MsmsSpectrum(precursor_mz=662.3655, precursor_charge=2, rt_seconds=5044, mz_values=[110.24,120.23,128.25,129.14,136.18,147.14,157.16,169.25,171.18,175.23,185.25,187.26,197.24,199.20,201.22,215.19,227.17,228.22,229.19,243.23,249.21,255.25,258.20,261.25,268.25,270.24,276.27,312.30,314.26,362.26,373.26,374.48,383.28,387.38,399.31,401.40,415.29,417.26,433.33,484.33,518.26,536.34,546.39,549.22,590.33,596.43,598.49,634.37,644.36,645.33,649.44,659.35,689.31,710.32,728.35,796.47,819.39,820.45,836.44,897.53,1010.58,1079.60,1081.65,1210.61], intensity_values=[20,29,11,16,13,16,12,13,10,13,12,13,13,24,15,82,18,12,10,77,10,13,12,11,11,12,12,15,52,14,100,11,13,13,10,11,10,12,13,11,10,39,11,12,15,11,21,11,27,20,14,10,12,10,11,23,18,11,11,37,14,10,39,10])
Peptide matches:
* LEALTFLYPEK	99%
Mods: none | Chemical formula: C64H98N12O18 | Theoretical neutral mass: 1322.7122 Da | Precursor error: +3.2 ppm | Bond coverage: 10 of 10 | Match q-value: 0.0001 | Observed mass: 1322.716 Da | Order taken from the database: none
Matched peaks: imm. F 120.23, y1-H2O 129.14, imm. Y 136.18, y1 147.14, a2 215.19, b2 243.23, y2-H2O 258.20, y2 276.27, b3 314.26, y3 373.26, a4 399.31, y4 536.34, y5 649.44, y6 796.47, y7 897.53, y8 1010.58, y9 1081.65, y10 1210.61

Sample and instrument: Sampled organism(s): Salmonella phage SPN3US. The sample: material: cells; medium: M9CA medium with glucose. Digest: trypsin. Instrument used: Orbitrap Fusion Lumos. Low-resolution MS/MS; allow 0.5 m/z on fragment masses.